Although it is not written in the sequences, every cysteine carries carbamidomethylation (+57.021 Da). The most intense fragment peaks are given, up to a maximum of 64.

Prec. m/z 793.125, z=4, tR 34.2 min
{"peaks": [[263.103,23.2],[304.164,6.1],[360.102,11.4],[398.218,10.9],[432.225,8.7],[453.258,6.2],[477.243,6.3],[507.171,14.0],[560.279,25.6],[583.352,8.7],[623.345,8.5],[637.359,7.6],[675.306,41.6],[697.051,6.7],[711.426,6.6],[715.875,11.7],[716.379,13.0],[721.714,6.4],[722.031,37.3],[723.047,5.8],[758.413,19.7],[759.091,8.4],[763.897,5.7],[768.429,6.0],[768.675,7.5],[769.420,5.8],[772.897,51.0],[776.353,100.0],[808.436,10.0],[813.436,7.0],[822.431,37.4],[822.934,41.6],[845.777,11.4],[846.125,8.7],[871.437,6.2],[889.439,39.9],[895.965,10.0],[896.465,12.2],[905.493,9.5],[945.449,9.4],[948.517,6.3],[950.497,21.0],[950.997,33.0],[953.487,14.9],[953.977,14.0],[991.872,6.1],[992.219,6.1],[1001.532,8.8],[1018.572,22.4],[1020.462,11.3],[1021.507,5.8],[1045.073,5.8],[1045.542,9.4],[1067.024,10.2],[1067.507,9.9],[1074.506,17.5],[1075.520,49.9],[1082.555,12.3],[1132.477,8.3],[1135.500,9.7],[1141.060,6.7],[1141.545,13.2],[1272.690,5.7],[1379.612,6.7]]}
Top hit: LFHTVLGHLPEGENVFDEDMLTDQQER, very strong, 99%
PTMs: none; Calculated monoisotopic mass: 3168.4822 Da; Backbone bonds with an ion: 18 of 26; From protein: GTPase Era (era, A0A7Y4IHH2); Position in protein: 169-195; Protein's organism: Myxococcus xanthus; Measured neutral mass: 3168.471 Da; Order taken from the database: L1-H3, T4-L6, P10-E13, E26-R27
Peak labels: 263.10 internal-FD; 304.16 y2; 360.10 internal-DED; 398.22 b3; 432.23 y3; 453.26 b8++; 477.24 internal-HLPE; 507.17 internal-FDED; 560.28 y4; 675.31 y5; 711.43 b6; 715.88 b13++; 716.38 b13++ 13C; 763.90 b14-H2O++; 768.43 b7; 772.90 b14++; 776.35 y6; 813.44 b15-H2O++; 822.43 b15++; 822.93 b15++ 13C; 871.44 y7-H2O; 889.44 y7; 895.97 b16++; 896.47 b16++ 13C; 905.49 b8; 953.49 b17++; 1018.57 b9; 1020.46 y8; 1075.52 b19++; 1135.50 y9

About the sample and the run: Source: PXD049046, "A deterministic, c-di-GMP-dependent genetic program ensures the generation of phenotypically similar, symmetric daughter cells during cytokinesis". Material from Myxococcus xanthus was analysed. Sample details: material: cells; treatment: biotin 100 µM and cephalexin 35 µg/ml; time: 4 h; medium: 1% CTT liquid medium; extract: streptavidin enrichment of biotinylated proteins, on-bead tryptic digest. Proteolysis: trypsin. Acquired on Orbitrap Exploris 480 with HCD.